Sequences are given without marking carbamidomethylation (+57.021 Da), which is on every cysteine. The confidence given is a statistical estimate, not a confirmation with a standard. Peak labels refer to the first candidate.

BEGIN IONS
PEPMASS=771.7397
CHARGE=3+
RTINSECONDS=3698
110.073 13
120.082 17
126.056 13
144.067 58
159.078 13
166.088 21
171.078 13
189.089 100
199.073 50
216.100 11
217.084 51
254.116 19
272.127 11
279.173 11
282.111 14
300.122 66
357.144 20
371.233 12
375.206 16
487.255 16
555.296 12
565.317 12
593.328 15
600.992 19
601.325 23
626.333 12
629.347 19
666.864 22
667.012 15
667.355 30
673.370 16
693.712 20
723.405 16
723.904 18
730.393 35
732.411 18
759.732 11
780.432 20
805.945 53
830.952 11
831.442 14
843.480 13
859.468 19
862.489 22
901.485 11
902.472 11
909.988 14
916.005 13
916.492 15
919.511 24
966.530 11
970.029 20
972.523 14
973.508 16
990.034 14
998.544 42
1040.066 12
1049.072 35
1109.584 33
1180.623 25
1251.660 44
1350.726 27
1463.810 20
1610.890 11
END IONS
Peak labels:
166.088  y_1 +F
279.173  y_2 +L
673.370  y_6
730.393  y_7 +G
843.480  y_8 +I
972.523  y_9 +E
1109.584  y_10 +H
555.296  y_10²⁺
1180.623  y_11 +A
1251.660  y_12 +A
626.333  y_12²⁺
1350.726  y_13 +V
1463.810  y_14 +L
732.411  y_14²⁺
1610.890  y_15 +F
805.945  y_15²⁺
862.489  y_16²⁺ +L
919.511  y_17²⁺ +N
970.029  y_18²⁺ +T
998.544  y_19²⁺ +G
1049.072  y_20²⁺ +T
217.084  b_2 +DT
666.864  y_13-H2O²⁺
723.405  y_14-H2O²⁺
990.034  y_19-NH3²⁺
1040.066  y_20-H2O²⁺
199.073  b_2-H2O
300.122  b_3-H2O
357.144  b_4-H2O
189.089  a_2
159.078  internal-TG
216.100  internal-TN
371.233  internal-SLGL
375.206  internal-NLF
110.073  imm(H)
120.082  imm(F)
723.904  y_14-H2O²⁺ M+1
Interpretation: DTTGTNLFLVAAHEIGHSLGLF [very strong, 99%]
Theoretical neutral mass: 2312.1801 Da
Share of listed intensity explained: 67%
Backbone bonds with an ion: 17 of 21
Source protein: Stromelysin-1 (MMP3, P08254)
Neutral mass: 2312.197 Da
Order not shown by the fragments: D1-T2, H17-G20

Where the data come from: Sample organism: Homo sapiens. Precursor fragmentation: HCD.